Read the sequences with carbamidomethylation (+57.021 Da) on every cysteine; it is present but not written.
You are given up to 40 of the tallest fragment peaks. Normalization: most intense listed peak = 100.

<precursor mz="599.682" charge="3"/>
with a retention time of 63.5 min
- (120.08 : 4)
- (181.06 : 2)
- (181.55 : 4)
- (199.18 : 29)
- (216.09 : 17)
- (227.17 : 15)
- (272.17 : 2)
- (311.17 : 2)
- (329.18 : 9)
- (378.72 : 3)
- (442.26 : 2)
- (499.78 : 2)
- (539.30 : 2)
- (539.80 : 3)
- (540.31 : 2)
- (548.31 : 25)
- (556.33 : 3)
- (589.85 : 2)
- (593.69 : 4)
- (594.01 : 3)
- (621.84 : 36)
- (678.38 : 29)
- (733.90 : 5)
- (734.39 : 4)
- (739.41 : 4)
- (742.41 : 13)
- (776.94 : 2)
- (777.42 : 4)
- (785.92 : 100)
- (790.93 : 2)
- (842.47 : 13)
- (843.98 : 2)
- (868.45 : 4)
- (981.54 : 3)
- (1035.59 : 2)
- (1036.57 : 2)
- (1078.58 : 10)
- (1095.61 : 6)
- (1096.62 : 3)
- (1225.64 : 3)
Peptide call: ILSQLFPLESIRQPR
Match probability: 99%
PTMs: none | Protein's organism: Homo sapiens | Residues whose order the peaks leave open: L8-E9, S10-I11, R12-Q13, P14-R15
Fragment matches: y13^2 785.92; y10^2 621.84; a2 199.18; y11^2 678.38; y9^2 548.31; internal-SQ 216.09; b2 227.17; y14^2 842.47; y12^2 742.41; y9-NH3 1078.58; internal-LSQ 329.18; y9 1095.61; y12-NH3^2 733.90; y7-NH3 868.45; y6-NH3 739.41; y13-NH3^2 777.42; imm. F 120.08; y9-NH3^2 539.80; y10-NH3 1225.64; precursor-NH3^3 594.01; y6^2 378.72; y4 556.33; y8-NH3 981.54; y2 272.17; b4 442.26; y8^2 499.78; y4-NH3 539.30; internal-LSQ-H2O 311.17

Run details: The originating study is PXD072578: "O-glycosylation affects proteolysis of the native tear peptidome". Taxonomy: Homo sapiens. Recorded for this sample: material: tear fluid; extract: endogenous peptides (10 kDa filtrate). Protease: none. The mass spectrometer used was Orbitrap Eclipse, with HCD as the fragmentation method.